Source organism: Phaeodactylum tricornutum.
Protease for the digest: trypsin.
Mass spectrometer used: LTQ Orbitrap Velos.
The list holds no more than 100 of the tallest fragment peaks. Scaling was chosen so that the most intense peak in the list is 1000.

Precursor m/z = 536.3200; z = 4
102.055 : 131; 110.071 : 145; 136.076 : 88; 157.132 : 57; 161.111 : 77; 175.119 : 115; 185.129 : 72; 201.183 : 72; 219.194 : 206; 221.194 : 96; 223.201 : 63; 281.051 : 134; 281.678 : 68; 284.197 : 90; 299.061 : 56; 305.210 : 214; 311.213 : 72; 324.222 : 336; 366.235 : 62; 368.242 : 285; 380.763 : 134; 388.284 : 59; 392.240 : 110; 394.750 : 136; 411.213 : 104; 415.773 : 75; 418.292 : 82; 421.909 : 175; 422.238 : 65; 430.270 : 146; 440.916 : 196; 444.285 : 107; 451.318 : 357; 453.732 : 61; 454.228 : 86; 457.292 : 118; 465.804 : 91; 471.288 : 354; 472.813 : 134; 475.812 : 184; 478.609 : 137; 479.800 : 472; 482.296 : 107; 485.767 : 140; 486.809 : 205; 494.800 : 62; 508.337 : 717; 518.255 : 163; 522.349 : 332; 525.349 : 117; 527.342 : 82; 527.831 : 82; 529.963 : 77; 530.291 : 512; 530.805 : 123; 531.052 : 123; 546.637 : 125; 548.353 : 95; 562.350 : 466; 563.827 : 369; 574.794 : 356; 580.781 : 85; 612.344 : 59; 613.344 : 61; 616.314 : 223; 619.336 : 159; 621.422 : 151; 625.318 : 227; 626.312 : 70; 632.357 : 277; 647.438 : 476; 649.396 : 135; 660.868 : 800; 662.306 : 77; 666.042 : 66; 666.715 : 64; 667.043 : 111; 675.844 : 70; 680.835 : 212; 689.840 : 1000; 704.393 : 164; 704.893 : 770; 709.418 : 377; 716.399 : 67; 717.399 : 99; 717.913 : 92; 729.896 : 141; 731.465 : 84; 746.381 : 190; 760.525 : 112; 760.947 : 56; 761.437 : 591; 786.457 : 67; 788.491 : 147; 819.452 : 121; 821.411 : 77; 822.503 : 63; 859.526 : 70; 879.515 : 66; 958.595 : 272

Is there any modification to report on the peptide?
Yes, it bears an iTRAQ 8-plex tag on the N-terminus and an iTRAQ 8-plex tag on K12.

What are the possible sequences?
(+304.21)-SIGFIGHYLDQK(+304.21)R, 90%

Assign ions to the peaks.
y1 (175.119), y3^2 (368.242), y5^2 (482.296), y6^2 (563.827), y7^2 (632.357), y7^3 (421.909), y8^2 (660.868), y8^3 (440.916), y9^2 (717.399), y9^3 (478.609), y11^2 (819.452), y11^3 (546.637), b1 (392.240), b3 (562.350), b4 (709.418), b5 (822.503), b6 (879.515), b10^2 (704.393), imm(H) (110.071), imm(Y) (136.076), intact tag (305.210)